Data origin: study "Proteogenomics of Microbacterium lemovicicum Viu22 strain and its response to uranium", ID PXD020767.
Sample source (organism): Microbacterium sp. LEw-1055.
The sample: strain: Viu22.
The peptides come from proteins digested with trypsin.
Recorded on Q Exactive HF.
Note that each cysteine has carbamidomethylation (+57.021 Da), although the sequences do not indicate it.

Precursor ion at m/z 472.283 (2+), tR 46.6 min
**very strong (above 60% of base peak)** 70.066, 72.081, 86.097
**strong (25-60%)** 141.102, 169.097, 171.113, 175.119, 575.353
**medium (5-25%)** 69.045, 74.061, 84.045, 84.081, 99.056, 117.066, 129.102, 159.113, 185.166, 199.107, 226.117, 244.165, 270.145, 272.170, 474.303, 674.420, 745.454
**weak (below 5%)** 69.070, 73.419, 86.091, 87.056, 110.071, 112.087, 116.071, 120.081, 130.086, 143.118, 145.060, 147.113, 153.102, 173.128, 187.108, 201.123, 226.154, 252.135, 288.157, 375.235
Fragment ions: y1 +R 175.12, y3 +SL 375.24, y4 +V 474.30, y5 +T 575.35, y6 +V 674.42, y7 +A 745.45, b2 +TP 199.11, b3 +A 270.15, b3-H2O 252.14, a1 74.06, a2 171.11, internal PA-CO 141.10, internal VS-CO 159.11, internal PA 169.10, internal VT-CO 173.13, internal VS 187.11, internal VT 201.12, internal TVS 288.16, P immonium 70.07, V immonium 72.08, L/I immonium 86.10, R-NH3 immonium 112.09
Plausible peptides:
- TPAVTVSLR, near certain, 99%
Modified residues: none; Chemical formula: C41H74N12O13; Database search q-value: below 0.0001; Measured neutral mass: 942.551 Da; Order not shown by the fragments: T1-P2, S7-L8